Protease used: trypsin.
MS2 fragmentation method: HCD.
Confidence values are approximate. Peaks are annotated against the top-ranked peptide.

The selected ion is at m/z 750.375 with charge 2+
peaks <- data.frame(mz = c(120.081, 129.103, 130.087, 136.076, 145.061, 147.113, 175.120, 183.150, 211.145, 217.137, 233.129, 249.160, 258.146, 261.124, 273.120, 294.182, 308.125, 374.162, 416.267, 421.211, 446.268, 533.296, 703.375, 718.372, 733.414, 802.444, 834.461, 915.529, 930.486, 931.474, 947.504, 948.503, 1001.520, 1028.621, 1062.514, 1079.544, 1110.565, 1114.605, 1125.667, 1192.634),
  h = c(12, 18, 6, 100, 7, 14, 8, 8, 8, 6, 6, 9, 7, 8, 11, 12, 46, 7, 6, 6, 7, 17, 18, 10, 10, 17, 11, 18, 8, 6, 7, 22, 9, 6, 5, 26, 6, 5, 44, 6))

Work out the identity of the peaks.
  129.10 y(1)-H2O
  130.09 y(1)-NH3
  136.08 imm. Y
  145.06 b(2)
  147.11 y(1)
  258.15 y(2)-H2O
  308.13 b(3)
  421.21 b(4)
  446.27 y(4)
  533.30 y(5)
  733.41 y(7)
  834.46 y(8)
  930.49 y(9)-H2O
  931.47 y(9)-NH3
  948.50 y(9)
  1062.51 y(10)-NH3
  1079.54 y(10)
  1192.63 y(11)

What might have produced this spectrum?
1. SGYIMNTSISGLEK	secure, 99%

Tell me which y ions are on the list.
y1, y4, y5, y7, y8, y9, y10 and y11.

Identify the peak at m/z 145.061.
The m/z 145.061 peak is b(2), meaning the first 2 residues (SG), charge 1+.

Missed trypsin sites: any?
None.

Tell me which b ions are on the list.
b2, b3 and b4.